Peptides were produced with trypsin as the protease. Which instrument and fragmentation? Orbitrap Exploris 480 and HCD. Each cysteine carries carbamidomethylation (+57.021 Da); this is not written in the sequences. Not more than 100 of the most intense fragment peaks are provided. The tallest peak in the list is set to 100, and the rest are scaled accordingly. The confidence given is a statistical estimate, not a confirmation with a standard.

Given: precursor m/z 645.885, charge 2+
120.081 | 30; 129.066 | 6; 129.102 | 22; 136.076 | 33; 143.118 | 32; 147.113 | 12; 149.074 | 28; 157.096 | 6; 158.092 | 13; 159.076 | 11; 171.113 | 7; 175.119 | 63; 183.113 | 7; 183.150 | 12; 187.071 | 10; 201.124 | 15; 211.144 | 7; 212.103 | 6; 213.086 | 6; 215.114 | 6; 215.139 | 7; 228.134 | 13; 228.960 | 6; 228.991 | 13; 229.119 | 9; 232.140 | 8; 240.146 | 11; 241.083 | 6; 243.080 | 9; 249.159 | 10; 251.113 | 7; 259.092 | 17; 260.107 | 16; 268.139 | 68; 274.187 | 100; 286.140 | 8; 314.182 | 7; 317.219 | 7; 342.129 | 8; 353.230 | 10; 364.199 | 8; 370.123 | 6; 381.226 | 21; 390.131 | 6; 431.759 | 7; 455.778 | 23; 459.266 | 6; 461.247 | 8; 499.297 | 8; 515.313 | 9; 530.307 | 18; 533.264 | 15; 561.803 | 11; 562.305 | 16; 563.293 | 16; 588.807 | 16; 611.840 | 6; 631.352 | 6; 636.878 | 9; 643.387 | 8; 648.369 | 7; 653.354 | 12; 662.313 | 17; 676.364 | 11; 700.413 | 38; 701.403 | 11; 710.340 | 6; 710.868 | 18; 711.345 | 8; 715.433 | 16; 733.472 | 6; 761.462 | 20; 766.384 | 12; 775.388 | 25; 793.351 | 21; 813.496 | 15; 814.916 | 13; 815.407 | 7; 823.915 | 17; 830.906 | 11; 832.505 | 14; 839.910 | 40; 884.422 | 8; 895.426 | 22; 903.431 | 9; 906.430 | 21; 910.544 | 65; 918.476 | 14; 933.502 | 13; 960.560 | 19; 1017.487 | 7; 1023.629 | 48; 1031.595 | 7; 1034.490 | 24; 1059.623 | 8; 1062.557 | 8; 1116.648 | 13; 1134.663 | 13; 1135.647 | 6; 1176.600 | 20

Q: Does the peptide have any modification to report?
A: Yes, as follows: cyclisation to pyroglutamate on the N-terminus.

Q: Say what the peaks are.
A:
268.139,b2
910.544,y9
175.119,y1
1023.629,y10
700.413,y7
455.778,y9^2
381.226,b3
761.462,b7
960.560,b9
530.307,y5
813.496,y8
832.505,b8
158.092,y1-NH3
1116.648,b11
240.146,a2
353.230,a3
636.878,p-H2O^2
232.140,y2
461.247,b4-NH3
1059.623,b10
643.387,y6
364.199,b3-NH3
314.182,y3-NH3
251.113,b2-NH3
733.472,a7
631.352,b6-NH3
215.114,y2-NH3
459.266,y4

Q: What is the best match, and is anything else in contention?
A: [-17.0265]-QRLPLGIAQVGR [0.99]

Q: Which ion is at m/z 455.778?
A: mz=455.778; ion=y9^2; description=the last 9 residues (PLGIAQVGR), charge 2+

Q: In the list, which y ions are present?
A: y1, y2, y4, y5, y6, y7, y8, y9 and y10.

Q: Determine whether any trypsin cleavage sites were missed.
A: missed=1; after R2.